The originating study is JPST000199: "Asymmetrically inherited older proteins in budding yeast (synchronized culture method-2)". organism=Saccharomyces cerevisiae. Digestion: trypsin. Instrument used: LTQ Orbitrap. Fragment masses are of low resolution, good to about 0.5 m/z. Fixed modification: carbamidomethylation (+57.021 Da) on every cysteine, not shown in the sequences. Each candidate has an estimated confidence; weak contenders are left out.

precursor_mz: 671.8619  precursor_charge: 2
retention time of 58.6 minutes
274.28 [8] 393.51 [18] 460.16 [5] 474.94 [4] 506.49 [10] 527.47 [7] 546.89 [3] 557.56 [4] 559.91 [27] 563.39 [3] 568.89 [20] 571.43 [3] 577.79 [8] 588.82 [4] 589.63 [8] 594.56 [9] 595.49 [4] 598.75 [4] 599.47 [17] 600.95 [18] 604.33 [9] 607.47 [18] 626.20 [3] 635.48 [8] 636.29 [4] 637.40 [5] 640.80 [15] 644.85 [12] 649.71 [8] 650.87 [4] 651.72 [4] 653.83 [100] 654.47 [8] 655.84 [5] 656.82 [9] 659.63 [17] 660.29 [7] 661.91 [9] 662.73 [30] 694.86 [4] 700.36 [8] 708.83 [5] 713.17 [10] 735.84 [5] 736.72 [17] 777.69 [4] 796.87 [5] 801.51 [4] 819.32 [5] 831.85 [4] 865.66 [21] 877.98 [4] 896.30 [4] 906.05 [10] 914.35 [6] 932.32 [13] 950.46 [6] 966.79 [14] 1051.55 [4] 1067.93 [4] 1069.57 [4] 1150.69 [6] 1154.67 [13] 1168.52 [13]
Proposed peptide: TSSTTEETILVR(+6.02) - 0.99
Theoretical neutral mass: 1341.7083 Da | Mass error: +0.7 ppm | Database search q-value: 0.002 | From protein: Ribosomal lysine N-methyltransferase 1 (RKM1, Q08961) | Species: Saccharomyces cerevisiae | Order taken from the database: T1-S2, E7-T8, L10-R12
Matched peaks:
  393.51 y3
  506.49 y4
  736.72 y6
  865.66 y7
  966.79 y8
  1067.93 y9
  1154.67 y10
  950.46 b9
  607.47 b6 or y5
  662.73 p-H2O^2